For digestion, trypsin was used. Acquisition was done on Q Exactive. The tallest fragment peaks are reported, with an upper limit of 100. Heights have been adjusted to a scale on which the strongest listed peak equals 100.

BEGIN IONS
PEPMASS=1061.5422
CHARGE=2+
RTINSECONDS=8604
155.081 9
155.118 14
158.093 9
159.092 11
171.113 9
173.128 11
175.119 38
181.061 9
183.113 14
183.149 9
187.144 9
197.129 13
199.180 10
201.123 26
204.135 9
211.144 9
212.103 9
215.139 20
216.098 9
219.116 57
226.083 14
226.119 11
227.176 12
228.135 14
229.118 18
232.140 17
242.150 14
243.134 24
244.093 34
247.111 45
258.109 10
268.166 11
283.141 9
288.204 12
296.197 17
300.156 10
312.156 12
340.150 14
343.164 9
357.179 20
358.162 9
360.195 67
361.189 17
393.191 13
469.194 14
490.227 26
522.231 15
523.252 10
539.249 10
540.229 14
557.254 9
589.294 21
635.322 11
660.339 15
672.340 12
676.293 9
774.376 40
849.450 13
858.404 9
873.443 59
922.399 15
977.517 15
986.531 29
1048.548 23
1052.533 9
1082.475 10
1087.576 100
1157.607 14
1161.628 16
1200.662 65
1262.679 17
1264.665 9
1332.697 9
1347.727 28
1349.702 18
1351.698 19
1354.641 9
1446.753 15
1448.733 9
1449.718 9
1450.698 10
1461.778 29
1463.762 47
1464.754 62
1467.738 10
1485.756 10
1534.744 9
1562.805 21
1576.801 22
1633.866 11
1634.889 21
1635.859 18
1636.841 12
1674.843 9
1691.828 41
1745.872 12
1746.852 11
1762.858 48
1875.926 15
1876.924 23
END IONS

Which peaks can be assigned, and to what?
660.339: y6, 1087.576: y11, 1200.662: y12 +I, 1347.727: y13 +F, 1461.778: y14 +N, 1576.801: y15 +D, 1691.828: y16 +D, 1762.858: y17 +A, 1875.926: y18 +L, 247.111: b2 +M[Oxidation]V, 360.195: b3 +L, 922.399: b8, 1876.924: b18, 183.113: b2-CH4SO, 296.197: b3-CH4SO, 858.404: b8-CH4SO, 219.116: a2, 1052.533: prec-H2O^2+, 228.135: int. VGA, 300.156: int. LAD, 340.150: int. VEE-H2O, 357.179: int. GAVE, 358.162: int. VEE, 490.227: int. DNFI

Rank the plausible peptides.
1) M[Oxidation]VLADDNFISIVGAVEEGRA: secure